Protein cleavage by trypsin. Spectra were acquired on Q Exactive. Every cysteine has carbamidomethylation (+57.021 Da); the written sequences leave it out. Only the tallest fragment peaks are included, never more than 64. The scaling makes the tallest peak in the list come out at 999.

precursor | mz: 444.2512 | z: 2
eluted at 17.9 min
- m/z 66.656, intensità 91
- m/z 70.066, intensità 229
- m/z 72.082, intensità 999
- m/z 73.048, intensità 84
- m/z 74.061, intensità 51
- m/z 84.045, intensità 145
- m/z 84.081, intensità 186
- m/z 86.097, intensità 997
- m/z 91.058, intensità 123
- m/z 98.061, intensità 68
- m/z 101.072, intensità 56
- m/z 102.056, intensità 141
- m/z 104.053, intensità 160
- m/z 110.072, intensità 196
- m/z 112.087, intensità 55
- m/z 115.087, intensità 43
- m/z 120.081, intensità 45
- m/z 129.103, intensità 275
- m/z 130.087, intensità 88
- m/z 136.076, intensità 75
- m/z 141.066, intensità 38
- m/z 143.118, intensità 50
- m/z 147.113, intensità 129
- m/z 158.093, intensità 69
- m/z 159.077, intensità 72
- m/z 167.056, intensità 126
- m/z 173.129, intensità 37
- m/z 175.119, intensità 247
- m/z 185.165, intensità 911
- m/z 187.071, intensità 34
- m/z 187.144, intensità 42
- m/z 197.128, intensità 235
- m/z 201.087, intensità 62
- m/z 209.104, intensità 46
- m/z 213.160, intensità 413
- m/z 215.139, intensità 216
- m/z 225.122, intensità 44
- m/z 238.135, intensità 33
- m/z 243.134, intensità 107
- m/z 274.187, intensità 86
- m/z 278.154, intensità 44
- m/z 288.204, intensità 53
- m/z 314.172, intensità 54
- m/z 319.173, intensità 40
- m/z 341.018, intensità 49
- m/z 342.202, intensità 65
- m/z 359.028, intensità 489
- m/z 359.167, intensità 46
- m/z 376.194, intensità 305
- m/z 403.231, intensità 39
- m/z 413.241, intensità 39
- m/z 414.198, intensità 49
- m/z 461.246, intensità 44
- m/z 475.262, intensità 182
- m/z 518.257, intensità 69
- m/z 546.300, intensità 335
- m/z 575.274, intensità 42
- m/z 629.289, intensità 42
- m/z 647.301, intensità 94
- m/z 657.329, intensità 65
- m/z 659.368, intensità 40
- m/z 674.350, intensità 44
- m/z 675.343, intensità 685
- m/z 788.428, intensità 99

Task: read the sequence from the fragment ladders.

The precursor ion (m/z 444.2512, charge 2+) has a neutral mass of 886.488 Da.

y fragments, read from the C-terminus, starting with one water and one proton (19.018):
y1 175.119: +156.101 = R
y3 319.173: +144.054 = a gap that may be G + S (this step gives no order)
y4 376.194: +57.021 = G
y5 475.262: +99.068 = V
y6 546.300: +71.038 = A
y7 675.343: +129.043 = E
y8 788.428: +113.085 = L/I
From the final y ion to the full peptide (MH+): 99.07 = V

The b series is read from the N-terminus and starts from a proton (1.007):
b2 213.160: +212.153 = a gap that may be L/I + V (this step gives no order)
b3 342.202: +129.042 = E
b4 413.241: +71.039 = A

So far the sequence reads VLEAVG(144.054 Da)R, with masses in place of the unread parts. Leu and Ile weigh the same, so both are written L.

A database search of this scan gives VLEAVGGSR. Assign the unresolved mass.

Gap 144.054 -> GS (144.053)
The peptide's calculated mass is 886.487 Da.

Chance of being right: 99%
Peak annotations: 72.082 [immonium V], 86.097 [immonium L/I], 185.165 [a2], 675.343 [y7], 213.160 [b2], 546.300 [y6], 376.194 [y4], 175.119 [y1], 215.139 [internal-LE-CO], 475.262 [y5], 84.045 [immonium E-H2O], 102.056 [immonium E], 243.134 [internal-LE], 788.428 [y8], 158.093 [y1-NH3], 342.202 [b3], 657.329 [y7-H2O], 201.087 [internal-EA], 112.087 [immonium R-NH3], 314.172 [internal-LEA], 359.167 [y4-NH3], 225.122 [internal-LE-H2O], 319.173 [y3], 413.241 [b4], 238.135 [y5++]